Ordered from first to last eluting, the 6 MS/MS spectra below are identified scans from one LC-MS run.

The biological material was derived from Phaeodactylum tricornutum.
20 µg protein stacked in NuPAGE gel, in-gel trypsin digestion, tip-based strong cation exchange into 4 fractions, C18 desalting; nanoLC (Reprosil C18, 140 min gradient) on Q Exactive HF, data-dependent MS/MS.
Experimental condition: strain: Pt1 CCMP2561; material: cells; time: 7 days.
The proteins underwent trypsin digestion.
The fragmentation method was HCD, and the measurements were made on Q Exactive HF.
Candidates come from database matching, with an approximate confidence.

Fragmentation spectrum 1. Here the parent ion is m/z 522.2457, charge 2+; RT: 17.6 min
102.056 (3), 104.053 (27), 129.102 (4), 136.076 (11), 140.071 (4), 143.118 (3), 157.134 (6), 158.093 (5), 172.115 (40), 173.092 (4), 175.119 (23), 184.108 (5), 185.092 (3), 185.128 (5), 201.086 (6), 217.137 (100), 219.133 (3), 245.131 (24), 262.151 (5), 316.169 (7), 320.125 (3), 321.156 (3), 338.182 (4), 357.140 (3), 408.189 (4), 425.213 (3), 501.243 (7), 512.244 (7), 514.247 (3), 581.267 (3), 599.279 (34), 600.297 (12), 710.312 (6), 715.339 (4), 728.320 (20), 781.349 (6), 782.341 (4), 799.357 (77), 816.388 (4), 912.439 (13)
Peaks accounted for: a2 = 217.137 | y7 = 799.357 | y5 = 599.279 | imm(M) = 104.053 | b2 = 245.131 | y1 = 175.119 | y6 = 728.320 | y8 = 912.439 | imm(Y) = 136.076 | y4 = 512.244 | b3 = 316.169 | internal AE = 201.086 | internal LA-CO = 157.134 | y6-H2O = 710.312 | y7-H2O = 781.349 | y1-NH3 = 158.093 | y2 = 262.151 | internal LA = 185.128 | b7 = 782.341 | internal AE-CO = 173.092 | y3-NH3 = 408.189 | imm(E) = 102.056 | y3 = 425.213 | y5-H2O = 581.267
Ranked matches:
1. MLAESSYSR | 99%
Modifications: none
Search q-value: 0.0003

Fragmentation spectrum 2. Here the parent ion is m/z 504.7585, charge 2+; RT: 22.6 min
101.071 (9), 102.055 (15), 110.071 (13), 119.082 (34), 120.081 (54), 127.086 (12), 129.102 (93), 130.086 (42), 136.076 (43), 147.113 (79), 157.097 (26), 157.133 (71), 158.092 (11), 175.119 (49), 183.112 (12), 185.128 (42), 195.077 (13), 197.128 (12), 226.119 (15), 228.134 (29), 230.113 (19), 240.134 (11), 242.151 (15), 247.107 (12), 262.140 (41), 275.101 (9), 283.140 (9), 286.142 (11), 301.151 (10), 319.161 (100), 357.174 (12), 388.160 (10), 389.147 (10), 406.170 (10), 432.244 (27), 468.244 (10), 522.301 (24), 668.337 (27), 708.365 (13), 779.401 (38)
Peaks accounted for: y1 = 175.119 | imm(Y) = 136.076 | y7 = 779.401 | y4 = 522.301 | b2 = 230.113 | y6 = 708.365 | y1-NH3 = 158.092 | b3 = 301.151 | b3-H2O = 283.140 | imm(Q) = 101.071
Ranked matches:
1. TQAADYLAR | 99%
Modifications: none
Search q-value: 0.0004

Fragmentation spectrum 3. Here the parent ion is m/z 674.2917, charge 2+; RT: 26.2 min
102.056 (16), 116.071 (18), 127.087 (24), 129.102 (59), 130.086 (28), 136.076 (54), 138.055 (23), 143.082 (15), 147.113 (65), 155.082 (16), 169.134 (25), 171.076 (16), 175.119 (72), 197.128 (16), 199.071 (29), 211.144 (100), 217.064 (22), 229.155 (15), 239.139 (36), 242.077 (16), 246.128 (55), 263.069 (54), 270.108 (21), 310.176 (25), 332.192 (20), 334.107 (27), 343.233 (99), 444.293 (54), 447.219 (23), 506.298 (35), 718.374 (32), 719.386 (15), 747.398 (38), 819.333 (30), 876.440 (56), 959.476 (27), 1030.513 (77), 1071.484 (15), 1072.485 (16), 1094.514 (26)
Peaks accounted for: y3 = 343.233 | y1 = 147.113 | y1-H2O = 129.102 | imm(Y) = 136.076 | b2 = 263.069 | y4 = 506.298 | b2-CH4SO = 199.071 | y1-NH3 = 130.086 | b3 = 334.107 | b3-CH4SO = 270.108 | imm(E) = 102.056 | y2-NH3 = 229.155
Ranked matches:
1. M[Oxidation]DAESYEYPVK | 99%
Modifications: oxidation on M1
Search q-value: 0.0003

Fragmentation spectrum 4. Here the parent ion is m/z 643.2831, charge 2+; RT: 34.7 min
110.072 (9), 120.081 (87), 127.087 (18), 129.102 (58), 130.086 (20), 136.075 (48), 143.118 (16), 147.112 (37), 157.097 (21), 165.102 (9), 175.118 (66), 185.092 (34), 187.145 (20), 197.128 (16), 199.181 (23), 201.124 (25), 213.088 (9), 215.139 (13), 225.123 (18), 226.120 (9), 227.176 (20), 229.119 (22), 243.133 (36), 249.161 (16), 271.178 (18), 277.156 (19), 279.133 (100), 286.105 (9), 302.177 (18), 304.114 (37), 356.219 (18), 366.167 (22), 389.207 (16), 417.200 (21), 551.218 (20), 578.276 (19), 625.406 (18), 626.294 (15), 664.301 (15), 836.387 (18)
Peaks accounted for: imm(F) = 120.081 | y1-H2O = 129.102 | y1 = 147.112 | y1-NH3 = 130.086 | b5 = 551.218 | y7 = 836.387 | y5 = 664.301
Ranked matches:
1. AAFC[Carbamidomethyl]TALC[Carbamidomethyl]EDK | 90%
Modifications: carbamidomethylation on C4 and carbamidomethylation on C8
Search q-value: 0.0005

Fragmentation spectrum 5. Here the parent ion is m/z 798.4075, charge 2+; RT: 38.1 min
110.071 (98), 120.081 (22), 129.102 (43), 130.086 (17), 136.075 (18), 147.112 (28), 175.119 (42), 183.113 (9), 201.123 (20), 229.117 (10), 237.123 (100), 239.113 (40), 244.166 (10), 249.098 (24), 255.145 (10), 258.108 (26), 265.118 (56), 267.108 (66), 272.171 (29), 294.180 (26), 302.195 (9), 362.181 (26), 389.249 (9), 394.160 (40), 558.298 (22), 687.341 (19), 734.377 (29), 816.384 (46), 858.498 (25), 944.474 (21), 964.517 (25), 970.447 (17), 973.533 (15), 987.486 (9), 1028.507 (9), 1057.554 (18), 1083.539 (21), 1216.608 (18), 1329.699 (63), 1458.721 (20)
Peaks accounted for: imm(H) = 110.071 | b2 = 267.108 | y11 = 1329.699 | y1 = 175.119 | a2 = 239.113 | b3-H2O = 362.181 | y7 = 858.498 | b2-H2O = 249.098 | y12 = 1458.721 | y10 = 1216.608 | y8 = 973.533 | y3 = 389.249
Ranked matches:
1. HELNEDEQLVLTR | 99%
Modifications: none
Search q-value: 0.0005

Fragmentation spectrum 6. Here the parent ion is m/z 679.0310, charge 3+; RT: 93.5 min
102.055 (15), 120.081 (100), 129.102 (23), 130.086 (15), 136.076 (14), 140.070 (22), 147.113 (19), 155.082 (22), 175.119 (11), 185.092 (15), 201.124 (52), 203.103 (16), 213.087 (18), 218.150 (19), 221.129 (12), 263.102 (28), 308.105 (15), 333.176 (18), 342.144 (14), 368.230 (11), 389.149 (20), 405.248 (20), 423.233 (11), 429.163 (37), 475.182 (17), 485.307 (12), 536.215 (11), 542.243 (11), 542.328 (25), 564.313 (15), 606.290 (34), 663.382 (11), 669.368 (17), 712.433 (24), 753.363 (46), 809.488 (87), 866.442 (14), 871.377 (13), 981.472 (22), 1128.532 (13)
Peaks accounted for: y9 = 809.488 | internal PTDD = 429.163 | y6 = 542.328 | y8 = 712.433 | y1-H2O = 129.102 | y9 2+ = 405.248 | y1 = 147.113 | y1-NH3 = 130.086 | imm(E) = 102.055 | b8 = 871.377 | y5 = 485.307 | internal PTDDL = 542.243
Ranked matches:
1. NSQPTDDLLEIPGIGPAAVK | 90%
Modifications: none
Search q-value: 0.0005
Probably mixed in: ETFDLFC[Carbamidomethyl]LDAK, 2+, precursor 679.82. Ions: y2 = 218.150 | y3 = 333.176 | y5 = 606.290 | y6 = 753.363 | y7 = 866.442 | y8 = 981.472 | y9 = 1128.532